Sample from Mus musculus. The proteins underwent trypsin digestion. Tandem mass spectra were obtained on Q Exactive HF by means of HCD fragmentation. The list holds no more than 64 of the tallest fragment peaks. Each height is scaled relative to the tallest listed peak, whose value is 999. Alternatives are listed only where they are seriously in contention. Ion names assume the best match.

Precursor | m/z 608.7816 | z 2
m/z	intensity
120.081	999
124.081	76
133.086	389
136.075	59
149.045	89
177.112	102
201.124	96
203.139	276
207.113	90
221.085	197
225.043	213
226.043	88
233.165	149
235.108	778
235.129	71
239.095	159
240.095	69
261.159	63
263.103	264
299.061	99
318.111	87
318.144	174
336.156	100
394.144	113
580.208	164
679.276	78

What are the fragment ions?
203.139 → y2
263.103 → b2
394.144 → b3
580.208 → b5
679.276 → b6
235.108 → a2
201.124 → internal VT
233.165 → internal FL-28
261.159 → internal FL
318.111 → internal MDA
318.144 → internal TSF-18
336.156 → internal TSF
120.081 → F immonium

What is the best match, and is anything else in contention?
DFMDAVTSFLA (confident)